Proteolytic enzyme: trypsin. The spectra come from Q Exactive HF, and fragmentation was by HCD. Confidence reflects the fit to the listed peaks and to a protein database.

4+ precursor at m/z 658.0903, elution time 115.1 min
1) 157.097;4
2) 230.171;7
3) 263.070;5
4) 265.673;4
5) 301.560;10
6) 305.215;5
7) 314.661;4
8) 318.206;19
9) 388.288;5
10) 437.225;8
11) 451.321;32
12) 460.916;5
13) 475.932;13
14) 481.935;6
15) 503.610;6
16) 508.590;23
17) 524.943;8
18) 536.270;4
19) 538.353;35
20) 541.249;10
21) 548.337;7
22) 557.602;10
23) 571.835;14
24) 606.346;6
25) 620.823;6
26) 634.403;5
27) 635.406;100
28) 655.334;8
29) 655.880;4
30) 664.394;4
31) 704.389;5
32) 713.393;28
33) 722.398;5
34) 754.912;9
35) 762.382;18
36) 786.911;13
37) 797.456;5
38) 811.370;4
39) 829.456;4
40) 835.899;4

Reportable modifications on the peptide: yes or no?
Yes, the peptide is modified: a TMTpro tag on the N-terminus, phosphorylation on S2, phosphorylation on S8, oxidation on M11 and a TMTpro tag on K16.

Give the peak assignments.
mz,ion
451.32,y1
538.35,y2
635.41,y3
318.21,y3++
314.66,b2++
620.82,b7++
811.37,b10++
541.25,b10+++
265.67,b2-H3PO4++
571.84,b7-H3PO4++
655.33,b8-H3PO4++
762.38,b10-H3PO4++
835.90,b11-H3PO4++
263.07,internal DM(+15.99)
305.22,cleaved tag

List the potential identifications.
(+304.21)-RS(+79.97)LDRLDS(+79.97)VDM(+15.99)LLPSK(+304.21) [0.99]

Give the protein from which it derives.
Disks large-associated protein 4 (Dlgap4, B1AZP2), residues 414 to 429.